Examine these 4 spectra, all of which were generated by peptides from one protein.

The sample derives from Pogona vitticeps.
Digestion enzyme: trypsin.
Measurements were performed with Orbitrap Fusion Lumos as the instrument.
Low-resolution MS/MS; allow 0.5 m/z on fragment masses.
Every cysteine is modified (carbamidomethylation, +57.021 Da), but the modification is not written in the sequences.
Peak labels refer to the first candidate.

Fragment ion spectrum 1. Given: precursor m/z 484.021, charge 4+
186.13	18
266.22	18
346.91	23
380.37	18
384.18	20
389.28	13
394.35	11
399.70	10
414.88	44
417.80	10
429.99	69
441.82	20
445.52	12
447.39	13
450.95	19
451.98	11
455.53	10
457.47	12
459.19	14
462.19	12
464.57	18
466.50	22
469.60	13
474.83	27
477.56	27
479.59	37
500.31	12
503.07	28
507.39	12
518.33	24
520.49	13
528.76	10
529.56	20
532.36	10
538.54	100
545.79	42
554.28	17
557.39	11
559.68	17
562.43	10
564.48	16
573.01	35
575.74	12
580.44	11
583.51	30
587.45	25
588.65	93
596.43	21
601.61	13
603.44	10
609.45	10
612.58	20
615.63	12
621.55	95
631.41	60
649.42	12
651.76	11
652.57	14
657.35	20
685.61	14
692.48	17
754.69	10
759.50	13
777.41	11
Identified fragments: b2 = 186.13 | b6^2 = 346.91 | y3 = 389.28 | y12^3 = 414.88 | y7^2 = 429.99 | prec-H2O^4 = 479.59 | y4 = 518.33 | b11^2 = 538.54 | y15^3 = 545.79 | y11^2 = 573.01 | y16^3 = 583.51 | y12^2 or y17^3 = 621.55 | y5 = 631.41 | y13^2 = 685.61 | b6 = 692.48 | y6 = 759.50
Best hit: ANIKHKPGGGDVKIENQK
Estimated confidence: secure
Other contenders: none

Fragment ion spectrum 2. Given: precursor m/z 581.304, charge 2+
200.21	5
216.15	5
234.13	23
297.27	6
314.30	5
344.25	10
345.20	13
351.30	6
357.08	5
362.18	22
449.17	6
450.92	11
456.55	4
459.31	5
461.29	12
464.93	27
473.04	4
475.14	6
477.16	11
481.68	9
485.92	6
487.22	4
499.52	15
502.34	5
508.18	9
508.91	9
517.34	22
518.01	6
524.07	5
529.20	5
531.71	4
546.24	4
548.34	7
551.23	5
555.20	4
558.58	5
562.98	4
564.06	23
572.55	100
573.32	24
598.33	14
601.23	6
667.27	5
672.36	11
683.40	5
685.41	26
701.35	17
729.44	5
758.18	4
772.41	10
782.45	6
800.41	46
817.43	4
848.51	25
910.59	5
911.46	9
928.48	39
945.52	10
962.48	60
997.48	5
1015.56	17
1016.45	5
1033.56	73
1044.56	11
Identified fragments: b2 = 200.21 | y2-H2O = 216.15 | y2 = 234.13 | b3-NH3 = 297.27 | b3 = 314.30 | y3-H2O = 344.25 | y3-NH3 = 345.20 | y3 = 362.18 | a4 = 449.17 | b4-H2O = 459.31 | y4 = 461.29 | b8^2 = 464.93 | b4 = 477.16 | y8^2 = 481.68 | y9^2 = 517.34 | b5-H2O = 546.24 | prec-H2O^2 = 572.55 | y5 = 598.33 | y6-H2O = 667.27 | b6-H2O = 683.40 | y6 = 685.41 | b6 = 701.35 | a7 = 772.41 | b7-H2O = 782.45 | b7 = 800.41 | y7 = 848.51 | b8-H2O = 910.59 | b8-NH3 = 911.46 | b8 = 928.48 | y8-NH3 = 945.52 | y8 = 962.48 | b9-H2O = 997.48 | b9 = 1015.56 | y9 = 1033.56
Best hit: KANYSHVQSK
Estimated confidence: secure
Other contenders: none

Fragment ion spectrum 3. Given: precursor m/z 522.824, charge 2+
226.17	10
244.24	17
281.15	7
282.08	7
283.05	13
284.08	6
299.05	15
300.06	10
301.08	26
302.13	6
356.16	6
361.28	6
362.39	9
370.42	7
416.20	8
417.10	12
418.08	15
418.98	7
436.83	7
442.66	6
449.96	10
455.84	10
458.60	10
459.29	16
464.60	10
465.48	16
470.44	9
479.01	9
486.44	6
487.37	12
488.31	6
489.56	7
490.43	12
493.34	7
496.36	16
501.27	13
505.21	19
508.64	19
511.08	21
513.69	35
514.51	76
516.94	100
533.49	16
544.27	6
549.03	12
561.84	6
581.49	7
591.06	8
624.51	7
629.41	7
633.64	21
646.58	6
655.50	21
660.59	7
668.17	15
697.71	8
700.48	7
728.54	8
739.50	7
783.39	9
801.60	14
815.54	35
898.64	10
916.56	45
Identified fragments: y2-H2O = 226.17 | y2 = 244.24 | y4 = 416.20 | b9^2 or y9-H2O^2 = 449.96 | b5 = 501.27 | prec-H2O^2 = 513.69 | b6 = 629.41 | y7 = 728.54 | b8 = 801.60 | y8 = 815.54 | b9 = 898.64 | y9 = 916.56
Best hit: KTSALKTAPK
Estimated confidence: secure
Other contenders: none

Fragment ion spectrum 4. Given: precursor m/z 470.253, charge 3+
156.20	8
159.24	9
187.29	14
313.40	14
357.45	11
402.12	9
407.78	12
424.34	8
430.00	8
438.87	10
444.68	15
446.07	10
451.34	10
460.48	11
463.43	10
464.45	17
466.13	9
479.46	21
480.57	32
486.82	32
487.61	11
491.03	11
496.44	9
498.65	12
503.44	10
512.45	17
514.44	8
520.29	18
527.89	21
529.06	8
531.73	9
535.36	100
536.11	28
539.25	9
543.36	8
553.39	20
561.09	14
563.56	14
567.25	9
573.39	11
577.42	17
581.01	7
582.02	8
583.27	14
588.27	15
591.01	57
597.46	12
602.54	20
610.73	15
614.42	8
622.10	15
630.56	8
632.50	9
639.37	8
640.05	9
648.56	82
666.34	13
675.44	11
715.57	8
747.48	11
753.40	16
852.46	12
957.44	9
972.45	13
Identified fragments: y4 = 451.34 | prec-H2O^3 = 464.45 | y9^2 = 491.03 | b5-H2O = 539.25 | b11^2 = 588.27 | y11^2 = 591.01 | y12^2 = 648.56 | y6 = 666.34 | y7 = 753.40 | y8 = 852.46
Best hit: IDLSKVSSKCGSK
Estimated confidence: secure
Other contenders: none

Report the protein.
Microtubule-associated protein (LOC110082539, A0ABM5GME4).